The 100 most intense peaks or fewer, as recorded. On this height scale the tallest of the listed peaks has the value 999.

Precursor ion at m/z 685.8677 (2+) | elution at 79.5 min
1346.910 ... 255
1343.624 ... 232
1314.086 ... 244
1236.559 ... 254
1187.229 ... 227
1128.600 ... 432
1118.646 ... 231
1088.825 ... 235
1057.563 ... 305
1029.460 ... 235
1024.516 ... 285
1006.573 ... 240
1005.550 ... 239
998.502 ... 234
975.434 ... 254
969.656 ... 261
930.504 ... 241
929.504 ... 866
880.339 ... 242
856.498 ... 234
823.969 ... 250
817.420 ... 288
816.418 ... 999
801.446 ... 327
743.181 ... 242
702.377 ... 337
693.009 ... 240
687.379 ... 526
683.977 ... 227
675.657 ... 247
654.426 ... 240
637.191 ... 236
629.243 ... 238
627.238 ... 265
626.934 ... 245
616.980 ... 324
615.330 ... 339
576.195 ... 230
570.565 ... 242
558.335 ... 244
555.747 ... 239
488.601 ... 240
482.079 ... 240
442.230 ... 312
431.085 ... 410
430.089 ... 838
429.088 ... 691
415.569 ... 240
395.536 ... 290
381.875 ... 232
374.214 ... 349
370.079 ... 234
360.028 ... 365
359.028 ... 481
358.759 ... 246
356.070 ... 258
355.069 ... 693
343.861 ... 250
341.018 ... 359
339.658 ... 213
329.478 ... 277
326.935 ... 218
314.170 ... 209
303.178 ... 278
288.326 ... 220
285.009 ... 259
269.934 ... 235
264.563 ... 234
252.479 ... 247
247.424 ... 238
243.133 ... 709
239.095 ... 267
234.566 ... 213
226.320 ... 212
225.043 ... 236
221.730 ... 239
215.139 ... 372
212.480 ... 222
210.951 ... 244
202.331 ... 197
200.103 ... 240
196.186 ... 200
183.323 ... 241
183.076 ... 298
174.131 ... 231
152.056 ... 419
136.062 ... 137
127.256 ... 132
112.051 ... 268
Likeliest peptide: LEAQLEEALAQR
Match probability: 0.99
Alternative assignments: none close
Formula: C58H99N17O21 | Precursor mass error: +0.5 ppm | Explained intensity: 21% | Cleavages seen: 7 of 11 | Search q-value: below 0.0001 | Taxon: Chlamydomonas reinhardtii | Precursor neutral mass: 1369.721 Da
Fragment assignments: 215.14 [a2], 243.13 [b2], 303.18 [y2], 314.17 [b3], 374.21 [y3], 442.23 [b4], 558.34 [y5], 816.42 [y7], 817.42 [y7 isotope], 929.50 [y8], 930.50 [y8 isotope], 1057.56 [y9], 1128.60 [y10]

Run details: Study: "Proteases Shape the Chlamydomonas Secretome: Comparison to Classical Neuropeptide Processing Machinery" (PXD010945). Sampled organism(s): Chlamydomonas reinhardtii. Sample conditions: material: soluble secretome of mating gametes; extract: SDS-PAGE gel slice, tryptic digest. enzyme=trypsin. Tandem mass spectra were obtained on Orbitrap Fusion.